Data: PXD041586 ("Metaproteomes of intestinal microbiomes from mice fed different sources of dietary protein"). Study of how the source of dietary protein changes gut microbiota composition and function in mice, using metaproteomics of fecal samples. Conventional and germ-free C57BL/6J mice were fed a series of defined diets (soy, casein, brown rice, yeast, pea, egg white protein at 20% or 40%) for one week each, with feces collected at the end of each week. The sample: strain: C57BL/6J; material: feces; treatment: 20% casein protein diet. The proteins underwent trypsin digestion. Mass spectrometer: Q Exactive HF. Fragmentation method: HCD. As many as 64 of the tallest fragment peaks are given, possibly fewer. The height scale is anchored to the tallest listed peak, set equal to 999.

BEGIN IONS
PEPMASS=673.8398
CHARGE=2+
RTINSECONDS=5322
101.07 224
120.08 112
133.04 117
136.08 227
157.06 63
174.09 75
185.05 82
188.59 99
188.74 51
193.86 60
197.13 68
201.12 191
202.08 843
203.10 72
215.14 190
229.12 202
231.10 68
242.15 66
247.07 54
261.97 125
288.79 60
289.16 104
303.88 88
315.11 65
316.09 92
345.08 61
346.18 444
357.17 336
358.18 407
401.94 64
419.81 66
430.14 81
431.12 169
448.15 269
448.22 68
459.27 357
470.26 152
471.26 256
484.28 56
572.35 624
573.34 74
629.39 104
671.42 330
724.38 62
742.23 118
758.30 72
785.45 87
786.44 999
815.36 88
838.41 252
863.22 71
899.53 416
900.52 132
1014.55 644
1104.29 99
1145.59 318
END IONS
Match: SNMDIDVILGGGR
Confidence: secure
Alternatives: none in contention
Molecular formula: C55H95N17O20S | Calculated monoisotopic mass: 1345.6660 Da | Share of listed intensity explained: 60% | Backbone bonds with an ion: 9 of 12 | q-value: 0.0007 | Measured neutral mass: 1345.665 Da | Residues the ladder does not order: S1-N2, G11-R13
Interpreted peaks: 289.16 = y3 +GGR | 346.18 = y4 +G | 459.27 = y5 +L | 572.35 = y6 +I | 671.42 = y7 +V | 786.44 = y8 +D | 899.53 = y9 +I | 1014.55 = y10 +D | 1145.59 = y11 +M | 202.08 = b2 +SN | 448.15 = b4 +MD | 185.05 = b2-NH3 | 315.11 = b3-H2O | 316.09 = b3-NH3 | 430.14 = b4-H2O | 431.12 = b4-NH3 | 758.30 = b7-NH3 | 174.09 = a2 | 201.12 = int. DI-CO | 229.12 = int. DI | 247.07 = int. MD